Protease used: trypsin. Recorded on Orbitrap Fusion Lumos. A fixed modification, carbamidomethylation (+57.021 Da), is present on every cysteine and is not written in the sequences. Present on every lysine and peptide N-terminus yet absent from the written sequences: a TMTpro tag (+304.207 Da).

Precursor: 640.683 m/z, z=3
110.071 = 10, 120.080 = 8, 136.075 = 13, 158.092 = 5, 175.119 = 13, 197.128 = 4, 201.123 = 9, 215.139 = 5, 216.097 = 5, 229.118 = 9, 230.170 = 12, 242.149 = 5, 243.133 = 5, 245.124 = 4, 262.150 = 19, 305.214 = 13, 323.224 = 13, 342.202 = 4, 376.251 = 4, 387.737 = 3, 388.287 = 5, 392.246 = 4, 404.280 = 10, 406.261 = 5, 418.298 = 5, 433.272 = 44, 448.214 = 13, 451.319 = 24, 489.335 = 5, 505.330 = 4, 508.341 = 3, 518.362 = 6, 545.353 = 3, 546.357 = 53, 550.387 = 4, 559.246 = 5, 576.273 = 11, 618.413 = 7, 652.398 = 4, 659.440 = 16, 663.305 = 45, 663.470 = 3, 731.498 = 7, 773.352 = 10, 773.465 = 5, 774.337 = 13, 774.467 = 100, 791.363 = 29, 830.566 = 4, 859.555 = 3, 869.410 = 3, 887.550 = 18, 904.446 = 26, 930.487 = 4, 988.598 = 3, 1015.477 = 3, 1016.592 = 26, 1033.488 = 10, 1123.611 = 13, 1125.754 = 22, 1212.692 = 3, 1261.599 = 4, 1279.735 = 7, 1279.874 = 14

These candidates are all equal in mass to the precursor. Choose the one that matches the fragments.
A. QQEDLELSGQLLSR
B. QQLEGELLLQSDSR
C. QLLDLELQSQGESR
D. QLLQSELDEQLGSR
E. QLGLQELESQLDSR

Choose C, QLLDLELQSQGESR. Ion matches (b and y): 3 for A, 3 for B, 15 for C, 6 for D and 4 for E.

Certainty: very high
Assignments: 158.092 y1-NH3, 175.119 y1, 201.123 int(LD-CO), 215.139 int(LE-CO), 216.097 y4-NH3²⁺, 229.118 int(LD), 242.149 int(LQ), 243.133 int(LE), 245.124 y2-NH3, 262.150 y2, 305.214 tag ion, 342.202 int(LLD), 433.272 b1, 448.214 y4, 518.362 a2, 546.357 b2, 559.246 y5-NH3, 576.273 y5, 659.440 b3, 663.305 y6, 773.352 y7-H2O, 774.337 y7-NH3, 774.467 b4, 791.363 y7, 859.555 a5, 887.550 b5, 904.446 y8, 988.598 a6, 1015.477 y9-H2O, 1016.592 b6, 1033.488 y9, 1261.599 y11